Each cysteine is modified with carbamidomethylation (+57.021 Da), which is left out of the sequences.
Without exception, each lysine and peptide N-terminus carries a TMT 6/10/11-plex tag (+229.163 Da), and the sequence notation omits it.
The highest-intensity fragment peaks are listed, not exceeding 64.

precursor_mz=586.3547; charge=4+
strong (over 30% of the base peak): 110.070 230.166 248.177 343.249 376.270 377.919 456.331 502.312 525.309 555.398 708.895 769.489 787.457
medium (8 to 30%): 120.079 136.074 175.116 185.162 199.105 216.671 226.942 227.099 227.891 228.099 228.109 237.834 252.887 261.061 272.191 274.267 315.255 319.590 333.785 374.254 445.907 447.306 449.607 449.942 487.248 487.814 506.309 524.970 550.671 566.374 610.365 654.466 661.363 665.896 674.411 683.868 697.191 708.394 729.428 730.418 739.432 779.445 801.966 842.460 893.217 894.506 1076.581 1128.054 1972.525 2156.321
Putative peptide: LLVVDPETDERLKK
Confidence: 99%
Mods: only the fixed ones | Theoretical neutral mass: 2341.4189 Da | Precursor error: -12.5 ppm | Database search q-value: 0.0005 | Precursor neutral mass: 2341.390 Da
Fragment assignments:
int PE-28: 199.105
int PE: 227.099
tag ion: 230.166
a1: 315.255
b1: 343.249
y1: 376.270
y5(3+): 377.919
y7(3+): 449.942
b2: 456.331
y9(3+): 525.309
b3: 555.398
y5(2+): 566.374
b4: 654.466
y7-17(2+): 665.896
y7(2+): 674.411
y8-17(2+): 730.418
b5: 769.489
y9(2+): 787.457
y11(2+): 894.506

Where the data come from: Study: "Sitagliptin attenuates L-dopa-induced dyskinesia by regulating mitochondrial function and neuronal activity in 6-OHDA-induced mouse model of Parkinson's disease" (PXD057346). This sample is of Mus musculus origin. Sample conditions: run type: fraction series; material: striatum; mixed conditions: vehicle + L-dopa and sitagliptin + L-dopa; fraction: fraction 07. Digestion of the proteins employed trypsin. Acquisition details: instrument Orbitrap Exploris 240, fragmentation HCD.